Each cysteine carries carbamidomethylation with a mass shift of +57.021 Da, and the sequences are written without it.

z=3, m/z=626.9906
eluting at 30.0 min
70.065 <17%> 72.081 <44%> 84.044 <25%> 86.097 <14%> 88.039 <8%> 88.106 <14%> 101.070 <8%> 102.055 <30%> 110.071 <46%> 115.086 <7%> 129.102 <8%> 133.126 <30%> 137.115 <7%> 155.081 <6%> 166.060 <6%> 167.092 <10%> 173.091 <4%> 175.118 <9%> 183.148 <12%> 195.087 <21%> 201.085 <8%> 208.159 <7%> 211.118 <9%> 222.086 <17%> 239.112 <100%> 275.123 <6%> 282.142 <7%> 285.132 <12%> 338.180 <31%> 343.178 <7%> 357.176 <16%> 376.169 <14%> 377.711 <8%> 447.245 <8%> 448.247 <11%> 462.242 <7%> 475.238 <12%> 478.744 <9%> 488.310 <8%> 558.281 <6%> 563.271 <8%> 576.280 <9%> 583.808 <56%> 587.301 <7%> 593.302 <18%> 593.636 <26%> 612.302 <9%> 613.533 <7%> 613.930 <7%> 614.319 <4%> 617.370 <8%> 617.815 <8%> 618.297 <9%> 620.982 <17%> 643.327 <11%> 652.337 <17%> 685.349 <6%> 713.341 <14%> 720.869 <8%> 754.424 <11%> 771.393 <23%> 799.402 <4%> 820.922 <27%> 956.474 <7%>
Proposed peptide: THVTHHPISDHEVTLR
Confidence in the match: very high
Also possible: -
Modifications: none; Elemental formula: C81H127N27O25; Monoisotopic mass: 1877.9496 Da; Precursor mass error: +0.2 ppm; Bond coverage: 10 of 15; Stretches of unproven order: P7-I8, S9-D10, H11-E12, V13-L15
Assigned peaks:
70.065 <17%>(imm(P)) 72.081 <44%>(imm(V)) 84.044 <25%>(imm(E-H2O)) 86.097 <14%>(imm(L/I)) 88.039 <8%>(imm(D)) 88.106 <14%>(n/a) 101.070 <8%>(n/a) 102.055 <30%>(imm(E)) 110.071 <46%>(imm(H)) 115.086 <7%>(n/a) 129.102 <8%>(n/a) 133.126 <30%>(n/a) 137.115 <7%>(n/a) 155.081 <6%>(n/a) 166.060 <6%>(n/a) 167.092 <10%>(n/a) 173.091 <4%>(n/a) 175.118 <9%>(y1) 183.148 <12%>(n/a) 195.087 <21%>(n/a) 201.085 <8%>(n/a) 208.159 <7%>(n/a) 211.118 <9%>(a2) 222.086 <17%>(n/a) 239.112 <100%>(b2) 275.123 <6%>(internal HH) 282.142 <7%>(n/a) 285.132 <12%>(n/a) 338.180 <31%>(b3) 343.178 <7%>(n/a) 357.176 <16%>(b6^2) 376.169 <14%>(internal THH) 377.711 <8%>(y6^2) 447.245 <8%>(n/a) 448.247 <11%>(n/a) 462.242 <7%>(b8^2) 475.238 <12%>(internal HVTH) 478.744 <9%>(y8^2) 488.310 <8%>(y4) 558.281 <6%>(b5-H2O) 563.271 <8%>(b10^2) 576.280 <9%>(b5) 583.808 <56%>(y10^2) 587.301 <7%>(n/a) 593.302 <18%>(y15^3) 593.636 <26%>(y15^3 M+1) 612.302 <9%>(n/a) 613.533 <7%>(n/a) 613.930 <7%>(n/a) 614.319 <4%>(n/a) 617.370 <8%>(n/a) 617.815 <8%>(n/a) 618.297 <9%>(n/a) 620.982 <17%>(p-H2O^3) 643.327 <11%>(y11-H2O^2) 652.337 <17%>(y11^2) 685.349 <6%>(a6) 713.341 <14%>(b6) 720.869 <8%>(y12^2) 754.424 <11%>(y6) 771.393 <23%>(y13^2) 799.402 <4%>(n/a) 820.922 <27%>(y14^2) 956.474 <7%>(y8)

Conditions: The analysed material came from Homo sapiens. The study maps where in the cell proteins are degraded by the proteasome in U2OS osteosarcoma cells. It combines proteasome inhibitor treatment with SILAC quantitative proteomics and subcellular fractionation into nuclear, cytosolic, membrane and cytoskeletal compartments, followed by protein or peptide fractionation before LC-MS. Recorded for this sample: strain: U2OS; material: cells; extract: membrane fraction; method: SILAC labelling, Q Exactive. The method of fragmentation was HCD.